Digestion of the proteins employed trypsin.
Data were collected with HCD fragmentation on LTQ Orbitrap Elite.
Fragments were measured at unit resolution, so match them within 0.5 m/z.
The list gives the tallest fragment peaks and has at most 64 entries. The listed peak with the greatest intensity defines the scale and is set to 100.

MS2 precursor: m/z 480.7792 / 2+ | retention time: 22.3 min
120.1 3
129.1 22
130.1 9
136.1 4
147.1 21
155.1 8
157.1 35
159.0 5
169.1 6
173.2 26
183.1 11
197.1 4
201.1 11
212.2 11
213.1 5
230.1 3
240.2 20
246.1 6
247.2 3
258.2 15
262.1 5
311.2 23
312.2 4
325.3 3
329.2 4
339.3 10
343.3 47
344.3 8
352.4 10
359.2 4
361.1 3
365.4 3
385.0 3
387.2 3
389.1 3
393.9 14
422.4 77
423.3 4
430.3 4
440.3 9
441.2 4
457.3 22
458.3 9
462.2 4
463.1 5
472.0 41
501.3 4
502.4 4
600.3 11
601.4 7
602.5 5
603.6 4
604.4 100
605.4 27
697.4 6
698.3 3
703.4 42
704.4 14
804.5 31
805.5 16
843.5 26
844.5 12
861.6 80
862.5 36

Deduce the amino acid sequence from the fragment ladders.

The precursor appears at m/z 480.7792 with charge 2+; its neutral mass is 959.544 Da.

With water plus a proton (19.018) as the starting point, the y ladder from the C-terminus reads:
y1 147.1: +128.1 = K/Q
y2 246.1: +99.0 = V
y3 343.3: +97.2 = P
y4 457.3: +114.0 = N
y5 604.4: +147.1 = F
y6 703.4: +99.0 = V
y7 804.5: +101.1 = T
y8 861.6: +57.1 = G
Delta (MH+ - last y): 99.0 = V

The b ladder begins at 1.007 (a proton) and is read from the N-terminus:
b ion 157.1: +156.1 = tentatively R, or G + V, order unknown
b ion 258.2: +101.1 = T

The matching sequence is VGTVFNPVK, which has a calculated mass of 959.544 Da. The mass differences alone cannot distinguish K from Q.

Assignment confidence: 99%
Explained peaks:
mz,ion
147.1,y1
246.1,y2
343.3,y3
457.3,y4
604.4,y5
703.4,y6
352.4,y6^2
804.5,y7
861.6,y8
157.1,b2
258.2,b3
325.3,y3-H2O
440.3,y4-NH3
393.9,y7-H2O^2
843.5,y8-H2O
422.4,y8-H2O^2
240.2,b3-H2O
339.3,b4-H2O
600.3,b6-H2O
697.4,b7-H2O
230.1,a3
329.2,a4
129.1,a2 or y1-H2O
472.0,precursor-H2O^2
120.1,Imm-F
458.3,y4 isotope
605.4,y5 isotope
704.4,y6 isotope
805.5,y7 isotope
844.5,y8-H2O isotope
862.5,y8 isotope